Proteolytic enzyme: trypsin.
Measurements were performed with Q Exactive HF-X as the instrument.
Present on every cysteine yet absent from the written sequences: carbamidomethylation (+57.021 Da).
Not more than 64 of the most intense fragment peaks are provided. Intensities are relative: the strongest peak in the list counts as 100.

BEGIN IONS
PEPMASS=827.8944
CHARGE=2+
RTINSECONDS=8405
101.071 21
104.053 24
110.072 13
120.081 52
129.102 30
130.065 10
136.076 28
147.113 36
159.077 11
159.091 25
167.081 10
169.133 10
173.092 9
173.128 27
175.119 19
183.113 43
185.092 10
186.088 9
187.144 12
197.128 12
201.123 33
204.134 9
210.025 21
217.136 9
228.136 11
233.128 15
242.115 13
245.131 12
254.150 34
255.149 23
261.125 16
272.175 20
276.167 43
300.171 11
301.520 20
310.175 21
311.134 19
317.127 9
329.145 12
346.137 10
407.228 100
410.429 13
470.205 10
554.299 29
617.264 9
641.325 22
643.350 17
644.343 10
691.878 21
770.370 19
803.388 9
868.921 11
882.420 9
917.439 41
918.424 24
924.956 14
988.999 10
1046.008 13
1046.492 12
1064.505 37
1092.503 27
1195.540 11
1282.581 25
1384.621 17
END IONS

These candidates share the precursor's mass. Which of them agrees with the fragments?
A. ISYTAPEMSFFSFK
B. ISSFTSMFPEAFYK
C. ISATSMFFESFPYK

Answer: C
The matched b and y ions number 2 for A, 3 for B and 11 for C.

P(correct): 99%
Peak labels: imm. M 104.053; imm. F 120.081; y1-H2O 129.102; imm. Y 136.076; y1 147.113; internal SA 159.077; internal AT 173.092; a2 173.128; b2-H2O 183.113; b2 201.123; internal PY-CO 233.128; b3-H2O 254.150; internal PY 261.125; y2 310.175; y3 407.228; y4 554.299; y5 641.325; y6 770.370; y7 917.439; y8-H2O 1046.492; y8 1064.505; y9 1195.540; y10 1282.581